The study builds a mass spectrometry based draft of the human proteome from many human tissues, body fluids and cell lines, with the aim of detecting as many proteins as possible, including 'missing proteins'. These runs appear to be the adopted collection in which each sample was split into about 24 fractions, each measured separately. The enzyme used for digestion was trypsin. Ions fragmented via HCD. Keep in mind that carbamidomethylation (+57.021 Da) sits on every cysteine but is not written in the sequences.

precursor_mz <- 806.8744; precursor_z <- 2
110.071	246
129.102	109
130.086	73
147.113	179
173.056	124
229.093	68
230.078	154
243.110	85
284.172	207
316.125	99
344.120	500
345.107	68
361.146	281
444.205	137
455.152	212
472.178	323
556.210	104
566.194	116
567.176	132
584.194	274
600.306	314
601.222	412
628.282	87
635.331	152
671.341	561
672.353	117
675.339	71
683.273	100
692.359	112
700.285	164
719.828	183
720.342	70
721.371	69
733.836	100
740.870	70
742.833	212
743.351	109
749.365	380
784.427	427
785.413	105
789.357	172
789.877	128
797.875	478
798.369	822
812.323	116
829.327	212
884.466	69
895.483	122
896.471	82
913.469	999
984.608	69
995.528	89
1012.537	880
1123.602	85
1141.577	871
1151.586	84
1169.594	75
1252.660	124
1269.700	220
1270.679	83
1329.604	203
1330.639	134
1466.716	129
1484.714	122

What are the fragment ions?
y1 +K (147.113) | y2 +H (284.172) | y3 +C (444.205) | y4 +R (600.306) | y5 +A (671.341) | y6 +I (784.427) | y7 +E (913.469) | y8 +V (1012.537) | y9 +E (1141.577) | y10^2 +Q (635.331) | y13^2 +GGN (749.365) | b2 +DG (173.056) | b3 +G (230.078) | b4 +N (344.120) | b5 +Q (472.178) | b6 +E (601.222) | b7 +V (700.285) | b8 +E (829.327) | b13^2 (733.836) | y1-H2O (129.102) | y1-NH3 (130.086) | b5-NH3 (455.152) | b6-NH3 (584.194) | b7-NH3 (683.273) | a4 (316.125) | prec-H2O^2 (797.875) | prec-NH3^2 (798.369) | int. GGN (229.093) | int. NQ (243.110) | H immonium (110.071)

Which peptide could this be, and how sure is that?
1) DGGNQEVEIARCHK: 0.99